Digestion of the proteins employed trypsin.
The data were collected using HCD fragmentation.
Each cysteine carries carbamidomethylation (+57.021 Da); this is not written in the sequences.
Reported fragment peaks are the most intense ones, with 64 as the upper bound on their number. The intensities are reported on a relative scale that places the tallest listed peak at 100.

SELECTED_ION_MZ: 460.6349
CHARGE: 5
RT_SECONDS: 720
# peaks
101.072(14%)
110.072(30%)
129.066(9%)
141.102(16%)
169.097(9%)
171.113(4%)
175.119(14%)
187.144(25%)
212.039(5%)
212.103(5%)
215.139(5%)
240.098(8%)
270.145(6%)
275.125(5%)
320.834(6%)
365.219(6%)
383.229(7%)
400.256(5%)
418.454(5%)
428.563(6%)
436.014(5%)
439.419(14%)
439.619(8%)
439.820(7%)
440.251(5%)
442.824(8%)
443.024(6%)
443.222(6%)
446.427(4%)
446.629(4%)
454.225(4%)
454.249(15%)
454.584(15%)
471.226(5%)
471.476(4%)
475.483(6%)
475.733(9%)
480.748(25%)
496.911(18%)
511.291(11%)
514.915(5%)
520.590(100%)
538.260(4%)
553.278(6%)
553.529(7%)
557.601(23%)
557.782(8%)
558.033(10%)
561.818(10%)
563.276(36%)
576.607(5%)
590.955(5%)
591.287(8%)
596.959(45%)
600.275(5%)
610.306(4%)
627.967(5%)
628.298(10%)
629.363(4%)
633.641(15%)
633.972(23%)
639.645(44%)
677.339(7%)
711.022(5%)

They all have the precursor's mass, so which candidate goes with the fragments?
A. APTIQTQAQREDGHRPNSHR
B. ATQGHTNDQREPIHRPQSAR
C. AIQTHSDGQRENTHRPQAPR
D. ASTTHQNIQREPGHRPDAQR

Selected: A, APTIQTQAQREDGHRPNSHR. Ion matches (b and y): 17 for A, 1 for B, 3 for C and 1 for D.

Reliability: firm
Fragment annotation: 101.072 [immonium Q]; 110.072 [immonium H]; 141.102 [a2]; 169.097 [b2]; 175.119 [y1]; 187.144 [internal-TI-CO]; 212.103 [internal-PN]; 215.139 [internal-TI]; 270.145 [b3]; 320.834 [y8³⁺]; 365.219 [b4-H2O]; 383.229 [b4]; 440.251 [internal-PTIQ]; 446.427 [y19⁵⁺]; 446.629 [y19⁵⁺ iso1]; 454.225 [y11³⁺]; 480.748 [y8²⁺]; 496.911 [y12³⁺]; 511.291 [b5]; 520.590 [y13³⁺]; 538.260 [y9²⁺]; 563.276 [y14³⁺]; 596.959 [y15³⁺]; 610.306 [y5]; 639.645 [y16³⁺]; 677.339 [y17³⁺]; 711.022 [y18³⁺]